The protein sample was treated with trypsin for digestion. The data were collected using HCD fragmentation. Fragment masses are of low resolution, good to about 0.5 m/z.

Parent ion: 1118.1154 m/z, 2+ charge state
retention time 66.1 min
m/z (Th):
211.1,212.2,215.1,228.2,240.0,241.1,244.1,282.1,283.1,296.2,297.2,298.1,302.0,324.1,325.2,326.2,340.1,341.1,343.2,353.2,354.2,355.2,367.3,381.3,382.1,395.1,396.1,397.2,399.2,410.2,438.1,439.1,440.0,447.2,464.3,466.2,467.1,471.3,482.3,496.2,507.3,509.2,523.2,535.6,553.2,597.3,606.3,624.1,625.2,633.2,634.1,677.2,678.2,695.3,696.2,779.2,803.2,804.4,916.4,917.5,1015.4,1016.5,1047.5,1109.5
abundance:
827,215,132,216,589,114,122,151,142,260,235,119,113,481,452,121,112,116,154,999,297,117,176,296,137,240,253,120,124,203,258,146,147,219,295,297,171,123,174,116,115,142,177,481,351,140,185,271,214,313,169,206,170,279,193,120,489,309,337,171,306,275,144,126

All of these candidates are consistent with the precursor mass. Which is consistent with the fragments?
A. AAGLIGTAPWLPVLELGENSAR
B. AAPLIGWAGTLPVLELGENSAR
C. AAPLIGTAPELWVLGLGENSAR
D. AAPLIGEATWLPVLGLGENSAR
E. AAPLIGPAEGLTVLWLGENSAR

Pick C, AAPLIGTAPELWVLGLGENSAR.

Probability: 99%
Annotated peaks: 240.0 is b3, 353.2 is b4, 354.2 is b4 iso1, 438.1 is a5, 447.2 is y4, 466.2 is b5, 523.2 is b6, 606.3 is b7-H2O, 624.1 is b7, 633.2 is y6, 634.1 is y6 iso1, 677.2 is b8-H2O, 695.3 is b8, 803.2 is y8, 804.4 is y8 iso1, 916.4 is y9, 917.5 is y9 iso1, 1015.4 is y10